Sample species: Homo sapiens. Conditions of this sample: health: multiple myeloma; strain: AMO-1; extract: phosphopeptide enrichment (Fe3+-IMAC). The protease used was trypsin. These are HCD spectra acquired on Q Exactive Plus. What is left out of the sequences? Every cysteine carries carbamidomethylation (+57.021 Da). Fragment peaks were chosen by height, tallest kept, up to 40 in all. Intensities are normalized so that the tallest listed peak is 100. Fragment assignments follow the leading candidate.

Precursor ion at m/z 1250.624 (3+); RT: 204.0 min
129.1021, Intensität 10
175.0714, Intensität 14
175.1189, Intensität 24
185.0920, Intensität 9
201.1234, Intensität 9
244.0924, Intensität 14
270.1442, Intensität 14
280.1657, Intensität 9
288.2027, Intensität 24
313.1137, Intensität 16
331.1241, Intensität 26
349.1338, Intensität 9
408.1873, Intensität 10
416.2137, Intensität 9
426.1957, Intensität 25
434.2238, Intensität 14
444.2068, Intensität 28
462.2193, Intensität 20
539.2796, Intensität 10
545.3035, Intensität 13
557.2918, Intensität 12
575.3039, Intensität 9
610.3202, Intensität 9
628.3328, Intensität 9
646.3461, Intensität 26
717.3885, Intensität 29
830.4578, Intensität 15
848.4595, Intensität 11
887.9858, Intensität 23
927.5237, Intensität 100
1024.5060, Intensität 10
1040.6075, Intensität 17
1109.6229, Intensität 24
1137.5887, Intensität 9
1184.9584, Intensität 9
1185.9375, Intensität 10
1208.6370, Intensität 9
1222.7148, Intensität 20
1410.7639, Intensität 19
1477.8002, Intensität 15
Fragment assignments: 175.12 y1 +R, 288.20 y2 +L, 545.30 y4 +QE, 717.39 y6 +AT, 927.52 y8 +PI, 1040.61 y9 +L, 175.07 b2 +SS, 349.13 b4 +SS, 462.22 b5 +L, 575.30 b6 +L, 646.35 b7 +A, 1024.51 b11, 1137.59 b12 +I, 1109.62 y10-98, 1222.71 y11-98, 848.46 y16-98^2, 244.09 b3-18, 331.12 b4-18, 444.21 b5-18, 557.29 b6-18, 628.33 b7-18, 434.22 a5, 185.09 int SP, 201.12 int SL
Likeliest peptide: SSSSLLASPGHISVKEPT(+79.97)PSIASDIS(+79.97)LPIATQELR picked at isotope +1
Certainty: 0.40
Other possibilities: SSSSLLASPGHIS(+79.97)VKEPTPSIASDIS(+79.97)LPIATQELR picked at isotope +1 0.20; SSSSLLASPGHISVKEPTPS(+79.97)IASDIS(+79.97)LPIATQELR picked at isotope +1 0.20; SSSSLLASPGHISVKEPTPSIAS(+79.97)DIS(+79.97)LPIATQELR picked at isotope +1 0.15
Too few site-determining ions to place the modification firmly.
Protein match: Extended synaptotagmin-2 (ESYT2, A0FGR8)
Location: 736-770
Observed mass: 3748.850 Da (M+1 peak)